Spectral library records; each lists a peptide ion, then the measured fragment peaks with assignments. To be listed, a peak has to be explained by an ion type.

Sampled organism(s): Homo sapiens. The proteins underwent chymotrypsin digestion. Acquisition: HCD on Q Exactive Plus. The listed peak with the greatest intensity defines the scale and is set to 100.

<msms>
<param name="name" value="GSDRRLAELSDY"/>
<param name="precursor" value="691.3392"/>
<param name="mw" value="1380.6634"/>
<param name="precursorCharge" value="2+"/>
<mass>102.0554 136.0755 173.1287 182.0809 201.0867 201.1240 203.0658 243.1337 279.0980 297.1075 378.7112 384.1406 416.1887 434.7174 443.2296 491.2579 499.7711 534.7794 543.2883 561.7975 572.2844 591.7970 600.8016 619.3081 668.3451 682.3327 739.3836 868.4247 966.4802 981.5086 1068.5369 1183.5737</mass>
<height>2 5 1 10 1 2 5 8 1 9 2 3 2 3 16 2 5 2 4 44 2 5 100 1 2 15 5 11 1 8 3 3</height>
<ion>"imm E" "imm Y" "int. LS-CO" "y1" "int. AE" "int. LS" "int. SD" "int. EL" "y2-H2O" "y2" "b7++" "y3" "b4" "b8-NH3++" "b8++" "b9-NH3++" "b9++" "b10-NH3++" "b10++" "y9++" "b5" "b11-H2O++" "b11++" "y10++" "b6-NH3" "precursor-H2O++" "b7-NH3" "b8-NH3" "y8" "b9-NH3" "b10-NH3" "b11-NH3"</ion>
</msms>
Est. probability: 99%